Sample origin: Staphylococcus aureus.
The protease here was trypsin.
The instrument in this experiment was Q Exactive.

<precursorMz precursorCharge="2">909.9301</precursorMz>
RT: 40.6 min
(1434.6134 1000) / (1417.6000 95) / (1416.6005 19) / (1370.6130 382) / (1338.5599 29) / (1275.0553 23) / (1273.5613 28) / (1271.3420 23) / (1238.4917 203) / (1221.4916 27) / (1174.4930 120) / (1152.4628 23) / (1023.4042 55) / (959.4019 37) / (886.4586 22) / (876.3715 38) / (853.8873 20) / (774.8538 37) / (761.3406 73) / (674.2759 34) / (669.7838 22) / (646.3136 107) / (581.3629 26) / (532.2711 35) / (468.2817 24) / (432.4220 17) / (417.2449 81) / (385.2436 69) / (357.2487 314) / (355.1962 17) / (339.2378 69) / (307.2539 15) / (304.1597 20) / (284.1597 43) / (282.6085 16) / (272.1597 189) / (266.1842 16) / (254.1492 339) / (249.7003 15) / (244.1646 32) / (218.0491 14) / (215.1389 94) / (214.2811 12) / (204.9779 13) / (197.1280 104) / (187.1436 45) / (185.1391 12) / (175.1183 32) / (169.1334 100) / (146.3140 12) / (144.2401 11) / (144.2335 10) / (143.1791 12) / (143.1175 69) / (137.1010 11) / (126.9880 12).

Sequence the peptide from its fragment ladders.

A precursor at m/z 909.9301 with charge 2+ means a neutral mass of 1817.846 Da.

Here is the y series, read from the C-terminus and starting from water plus a proton (19.018):
y1 175.1183: +156.1005 = R
y2 304.1597: +129.0414 = E
y3 417.2449: +113.0852 = L/I
y4 532.2711: +115.0262 = D
y5 646.3136: +114.0425 = N
y6 761.3406: +115.0270 = D
y7 876.3715: +115.0309 = D
y8 1023.4042: +147.0327 = M(+15.99)
y10 1238.4917: +215.0875 = a gap, perhaps N + T, or Q + S
y12 1434.6134: +196.1217 = a gap, perhaps P + V
Subtract the last y ion from the whole peptide (MH+): 384.24 = an unassigned stretch

The b series goes from the N-terminus, and its starting value is a proton (1.007):
b2 215.1389: +214.1316 = a gap, perhaps L/I + T
b3 272.1597: +57.0208 = G
b4 385.2436: +113.0839 = L/I
b6 581.3629: +196.1193 = a gap, perhaps P + V

So far the sequence reads {214.1316}GL{196.1193}{215.0875}M[+15.9949]DDNDLER, with masses in place of the unread parts. L stands for leucine or isoleucine, which have the same mass.

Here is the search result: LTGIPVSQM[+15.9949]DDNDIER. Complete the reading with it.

LT accounts for the 214.1316 gap (calc. 214.132).
PV accounts for the 196.1193 gap (calc. 196.121).
SQ accounts for the 215.0875 gap (calc. 215.091).
Calculated mass 1817.847 Da; observed 1817.846 Da.

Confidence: 0.99
Marked peaks:
- 175.1183: y1
- 304.1597: y2
- 417.2449: y3
- 532.2711: y4
- 646.3136: y5
- 761.3406: y6
- 876.3715: y7
- 1023.4042: y8
- 1238.4917: y10
- 1434.6134: y12
- 215.1389: b2
- 272.1597: b3
- 385.2436: b4
- 581.3629: b6
- 959.4019: y8-CH4SO
- 1174.4930: y10-CH4SO
- 1273.5613: y11-CH4SO
- 1370.6130: y12-CH4SO
- 1416.6005: y12-H2O
- 197.1280: b2-H2O
- 254.1492: b3-H2O
- 187.1436: a2
- 244.1646: a3
- 357.2487: a4
- 284.1597: int PVS
- 674.2759: int PVSQM[+15.9949]D